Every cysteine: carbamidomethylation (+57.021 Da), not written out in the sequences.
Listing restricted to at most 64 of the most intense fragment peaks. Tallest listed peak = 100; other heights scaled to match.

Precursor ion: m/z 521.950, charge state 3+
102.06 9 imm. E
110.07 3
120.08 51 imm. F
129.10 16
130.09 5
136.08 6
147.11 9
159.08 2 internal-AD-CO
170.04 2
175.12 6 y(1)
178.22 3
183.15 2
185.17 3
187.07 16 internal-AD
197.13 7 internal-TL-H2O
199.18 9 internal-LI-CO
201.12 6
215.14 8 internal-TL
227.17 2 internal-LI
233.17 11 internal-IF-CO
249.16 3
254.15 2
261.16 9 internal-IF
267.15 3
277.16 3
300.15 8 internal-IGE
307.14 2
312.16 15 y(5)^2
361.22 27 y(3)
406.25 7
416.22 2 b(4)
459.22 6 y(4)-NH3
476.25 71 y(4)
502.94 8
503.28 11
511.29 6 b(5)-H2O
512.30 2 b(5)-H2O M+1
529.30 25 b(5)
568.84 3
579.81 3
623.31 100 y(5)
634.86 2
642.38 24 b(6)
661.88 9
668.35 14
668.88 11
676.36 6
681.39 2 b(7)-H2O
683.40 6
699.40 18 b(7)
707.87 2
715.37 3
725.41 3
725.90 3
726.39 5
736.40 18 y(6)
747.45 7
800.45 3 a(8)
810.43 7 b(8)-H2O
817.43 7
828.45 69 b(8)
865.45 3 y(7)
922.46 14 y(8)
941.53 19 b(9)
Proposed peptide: KADTLIGEIFN(+0.98)SVR, probability 0.99
Modified residues: deamidation on N11
Elemental formula: C69H114N18O23
Calculated mass: 1562.8304 Da
Explained intensity: 76%
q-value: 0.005
Stretches of unproven order: K1-T4, S12-V13

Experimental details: Conditions of this sample: run type: standard; material: synthetic tryptic peptide pool. The instrument in this experiment was Orbitrap Fusion ETD; ions were fragmented by HCD. Sample: chemically synthesised peptides.